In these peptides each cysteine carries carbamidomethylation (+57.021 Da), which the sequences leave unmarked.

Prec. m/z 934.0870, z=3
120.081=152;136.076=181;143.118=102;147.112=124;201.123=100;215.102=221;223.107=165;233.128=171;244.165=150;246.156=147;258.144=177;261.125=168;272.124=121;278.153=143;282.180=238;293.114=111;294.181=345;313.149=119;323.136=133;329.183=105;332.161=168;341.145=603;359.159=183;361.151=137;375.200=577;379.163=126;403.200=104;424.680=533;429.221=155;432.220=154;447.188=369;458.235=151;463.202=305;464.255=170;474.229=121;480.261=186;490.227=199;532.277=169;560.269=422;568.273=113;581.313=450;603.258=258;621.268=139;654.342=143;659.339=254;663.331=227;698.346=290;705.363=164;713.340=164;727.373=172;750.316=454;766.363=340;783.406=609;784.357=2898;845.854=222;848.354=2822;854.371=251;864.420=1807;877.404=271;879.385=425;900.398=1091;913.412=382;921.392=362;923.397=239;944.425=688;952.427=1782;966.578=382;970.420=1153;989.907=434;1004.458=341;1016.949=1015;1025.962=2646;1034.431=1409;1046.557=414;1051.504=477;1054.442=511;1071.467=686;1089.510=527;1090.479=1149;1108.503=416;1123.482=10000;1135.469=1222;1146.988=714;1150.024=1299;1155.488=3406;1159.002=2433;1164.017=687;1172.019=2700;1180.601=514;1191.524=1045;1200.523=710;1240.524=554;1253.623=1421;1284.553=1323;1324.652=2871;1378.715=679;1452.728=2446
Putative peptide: VDGSVYEFPVNQTFNENQITWFK with a calcium ion in place of two protons (+37.947 Da) (unlocalised) - high
Measured neutral mass: 2799.239 Da
Labelled peaks: y1+ 147.112, y2+ 294.181, y3+ 480.261, y4+ 581.313, y13++ 854.371, y15++ 952.427, y16++ 1025.962, y17++ 1090.479, y18++ 1172.019, b2+ 215.102, b3+ 272.124, b4+ 359.159, b7+ 750.316, y9-NH3+ 1200.523, y13-NH3++ 845.854, y16-H2O++ 1016.949, b4-H2O+ 341.145, b8-H2O+ 879.385, F immonium 120.081, Y immonium 136.076

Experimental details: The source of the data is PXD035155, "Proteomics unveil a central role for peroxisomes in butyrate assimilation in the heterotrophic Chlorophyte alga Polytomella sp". Organism: Polytomella sp. SAG 198.80. Sample conditions: strain: SAG 198.80; material: cells; medium: HBP medium with butyrate (1 gC/L); time: exponential growth phase. Protein digestion was performed with trypsin. Recorded on Q Exactive HF.